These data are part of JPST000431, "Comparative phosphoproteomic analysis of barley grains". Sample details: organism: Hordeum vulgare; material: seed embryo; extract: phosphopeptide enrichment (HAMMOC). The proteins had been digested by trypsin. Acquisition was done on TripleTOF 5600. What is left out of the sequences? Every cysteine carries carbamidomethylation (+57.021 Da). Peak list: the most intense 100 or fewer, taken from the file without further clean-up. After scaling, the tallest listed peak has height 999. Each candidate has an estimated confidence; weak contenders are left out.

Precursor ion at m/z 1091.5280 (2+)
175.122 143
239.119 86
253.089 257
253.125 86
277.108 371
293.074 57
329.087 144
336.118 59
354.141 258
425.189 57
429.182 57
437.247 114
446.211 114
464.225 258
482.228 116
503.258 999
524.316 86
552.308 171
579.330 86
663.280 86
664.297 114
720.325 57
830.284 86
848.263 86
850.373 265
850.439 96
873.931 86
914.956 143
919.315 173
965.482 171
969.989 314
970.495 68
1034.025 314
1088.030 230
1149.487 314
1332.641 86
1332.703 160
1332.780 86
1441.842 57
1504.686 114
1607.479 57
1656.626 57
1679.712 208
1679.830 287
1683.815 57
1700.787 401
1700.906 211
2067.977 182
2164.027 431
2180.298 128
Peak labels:
y(1)	175.122
y(5)	503.258
y(8)	850.373
y(14)	1504.686
y(17)++	914.956
y(18)++	965.482
y(19)++	1034.025
b(2)	253.089
b(3)	354.141
b(4)	482.228
b(12)	1332.703
b(15)	1679.830
y(16)-NH3	1683.815
b(4)-H2O	464.225
Proposed peptides:
1. DHTKPVQQVLADMTN[Deamidated]GGVDR, probability 90%
PTMs: deamidation on N15 | Formula: C90H148N28O33S | Theoretical neutral mass: 2181.0484 Da | Mass error: -3.2 ppm | Precursor neutral mass: 2181.041 Da | Order not fixed by the main ion series: P5-V6, Q7-D12, M13-N15, G16-D19